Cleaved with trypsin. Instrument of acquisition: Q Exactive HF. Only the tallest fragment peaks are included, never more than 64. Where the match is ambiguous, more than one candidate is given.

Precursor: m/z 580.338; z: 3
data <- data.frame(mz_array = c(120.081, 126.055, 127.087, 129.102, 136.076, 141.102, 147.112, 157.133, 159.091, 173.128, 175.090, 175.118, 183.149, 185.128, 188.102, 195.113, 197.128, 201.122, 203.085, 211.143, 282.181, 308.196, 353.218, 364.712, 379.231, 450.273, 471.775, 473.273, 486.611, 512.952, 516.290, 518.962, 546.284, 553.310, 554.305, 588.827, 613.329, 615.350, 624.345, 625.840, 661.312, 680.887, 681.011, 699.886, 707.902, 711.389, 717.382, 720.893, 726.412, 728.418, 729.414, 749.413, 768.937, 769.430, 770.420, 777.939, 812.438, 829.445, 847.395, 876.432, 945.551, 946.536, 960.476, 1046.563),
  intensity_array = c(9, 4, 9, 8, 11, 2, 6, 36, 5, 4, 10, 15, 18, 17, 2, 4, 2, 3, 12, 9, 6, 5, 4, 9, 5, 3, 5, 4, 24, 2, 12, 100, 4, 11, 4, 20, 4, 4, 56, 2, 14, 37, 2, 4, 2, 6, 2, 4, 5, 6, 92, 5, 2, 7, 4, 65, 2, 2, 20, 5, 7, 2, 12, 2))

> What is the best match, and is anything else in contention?
- AIPPLAAYLTPQATRR: 99%

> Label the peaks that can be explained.
- imm(Y), 136.076
- a2, 157.133
- y1, 175.118
- IP-CO internal, 183.149
- b2, 185.128
- PP internal, 195.113
- IP internal, 211.143
- b3, 282.181
- IPP internal, 308.196
- PLAA internal, 353.218
- y6++, 364.712
- b4, 379.231
- PPLAA internal, 450.273
- y8++, 471.775
- y13+++, 486.611
- y14+++, 518.962
- y9++, 553.310
- PQATR internal, 554.305
- y10++, 588.827
- PPLAAY internal, 613.329
- y11++, 624.345
- y12++, 680.887
- y6-NH3, 711.389
- y6, 728.418
- y13++, 729.414
- y14-H2O++, 768.937
- y14-NH3++, 769.430
- y14++, 777.939
- y7-NH3, 812.438